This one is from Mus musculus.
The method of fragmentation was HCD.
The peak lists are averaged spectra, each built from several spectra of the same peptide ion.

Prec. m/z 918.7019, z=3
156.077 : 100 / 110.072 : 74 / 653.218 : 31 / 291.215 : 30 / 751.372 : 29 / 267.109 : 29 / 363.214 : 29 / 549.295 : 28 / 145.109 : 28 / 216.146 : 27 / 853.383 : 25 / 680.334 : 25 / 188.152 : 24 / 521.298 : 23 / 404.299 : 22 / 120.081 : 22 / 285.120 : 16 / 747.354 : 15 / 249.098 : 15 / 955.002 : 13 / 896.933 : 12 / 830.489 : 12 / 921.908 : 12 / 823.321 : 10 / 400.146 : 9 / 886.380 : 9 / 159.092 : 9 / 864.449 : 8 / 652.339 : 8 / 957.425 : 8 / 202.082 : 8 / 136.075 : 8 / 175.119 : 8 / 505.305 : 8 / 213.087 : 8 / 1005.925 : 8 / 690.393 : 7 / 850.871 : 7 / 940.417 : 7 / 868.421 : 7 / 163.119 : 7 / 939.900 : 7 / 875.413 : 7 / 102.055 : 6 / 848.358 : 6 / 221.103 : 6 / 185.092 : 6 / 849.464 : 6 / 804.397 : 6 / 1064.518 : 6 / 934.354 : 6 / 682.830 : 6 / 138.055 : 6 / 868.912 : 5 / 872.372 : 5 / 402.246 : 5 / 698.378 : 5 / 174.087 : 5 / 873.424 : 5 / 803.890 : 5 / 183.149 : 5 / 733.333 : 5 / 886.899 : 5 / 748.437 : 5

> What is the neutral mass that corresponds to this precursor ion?
Applying (m/z − 1.00728) × 3 yields 2753.084 Da.

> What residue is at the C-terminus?
Residue: histidine (H).

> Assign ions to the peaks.
156.077 -> y1+, 285.120 -> y2+, 400.146 -> y3+, 216.146 -> b1+, 363.214 -> b2+, 549.295 -> b3+, 680.334 -> b4+, 751.372 -> b5+, 864.449 -> b6+, 682.830 -> b11++, 747.354 -> b12++, 803.890 -> b13++, 868.421 -> b14++, 896.933 -> b15++, 267.109 -> y2-H2O+, 188.152 -> a1+, 521.298 -> a3+, 652.339 -> a4+, 102.055 -> imm E, 110.072 -> imm H, 120.081 -> imm F, 159.092 -> imm W, 145.109 -> tag ion, 804.397 -> b13++ M+1, 868.912 -> b14++ M+1

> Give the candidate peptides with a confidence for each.
[iTRAQ4plex]-AFWMAIGGDRDEIEGLS[Phospho]S[Phospho]DDEH (99%)

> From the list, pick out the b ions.
b1, b2, b3, b4, b5, b6, b11, b12, b13, b14 and b15.

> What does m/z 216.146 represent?
The signal at m/z 216.146 is annotated b1+: the first residue (A), charge 1+.